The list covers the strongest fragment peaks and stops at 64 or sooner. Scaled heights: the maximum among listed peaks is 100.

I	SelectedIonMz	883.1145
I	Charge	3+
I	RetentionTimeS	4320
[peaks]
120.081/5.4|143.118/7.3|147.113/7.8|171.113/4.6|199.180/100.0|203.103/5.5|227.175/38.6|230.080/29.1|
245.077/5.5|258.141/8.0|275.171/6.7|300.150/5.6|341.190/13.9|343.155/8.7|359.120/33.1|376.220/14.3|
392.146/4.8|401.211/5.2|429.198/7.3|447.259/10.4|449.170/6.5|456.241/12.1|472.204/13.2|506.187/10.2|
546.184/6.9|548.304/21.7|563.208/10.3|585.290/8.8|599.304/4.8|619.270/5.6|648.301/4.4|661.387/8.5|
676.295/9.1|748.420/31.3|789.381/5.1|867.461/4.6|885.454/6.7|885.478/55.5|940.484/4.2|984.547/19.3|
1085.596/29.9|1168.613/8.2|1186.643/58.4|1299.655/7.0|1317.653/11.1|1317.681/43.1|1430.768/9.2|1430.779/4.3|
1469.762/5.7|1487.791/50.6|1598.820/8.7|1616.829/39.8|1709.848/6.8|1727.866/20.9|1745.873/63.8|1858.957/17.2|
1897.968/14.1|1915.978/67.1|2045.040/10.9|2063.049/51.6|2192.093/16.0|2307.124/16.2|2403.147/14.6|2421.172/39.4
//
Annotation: [(147.113, "y(1)"), (275.171, "y(2)"), (376.220, "y(3)"), (447.259, "y(4)"), (548.304, "y(5)"), (661.387, "y(6)"), (748.420, "y(7)"), (885.478, "y(8)"), (984.547, "y(9)"), (1085.596, "y(10)"), (1186.643, "y(11)"), (1317.681, "y(12)"), (1430.768, "y(13)"), (1487.791, "y(14)"), (1616.829, "y(15)"), (1745.873, "y(16)"), (1858.957, "y(17)"), (1915.978, "y(18)"), (2063.049, "y(19)"), (2192.093, "y(20)"), (2307.124, "y(21)"), (2421.172, "y(22)"), (227.175, "b(2)"), (456.241, "b(4)"), (585.290, "b(5)"), (789.381, "b(7)"), (867.461, "y(8)-H2O"), (1598.820, "y(15)-H2O"), (1727.866, "y(16)-H2O"), (1897.968, "y(18)-H2O"), (2045.040, "y(19)-H2O"), (2403.147, "y(22)-H2O"), (199.180, "a(2)"), (143.118, "int(GI-CO)"), (171.113, "int(GI)"), (203.103, "int(TT)"), (245.077, "int(DE)"), (359.120, "int(NDE)"), (392.146, "int(DEF)"), (429.198, "int(GIEE)"), (449.170, "int(DEFG)"), (472.204, "int(INDE)"), (506.187, "int(NDEF)"), (120.081, "imm F")]
Call: IINDEFGIEEGLMTTVHSITATQK 99%
Formula: C115H187N29O40S; Precursor error: +0.2 ppm; Share of listed intensity explained: 86%; Bond coverage: 22 of 23; Precursor neutral mass: 2646.322 Da; Residues whose order the peaks leave open: none

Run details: For digestion, trypsin was used.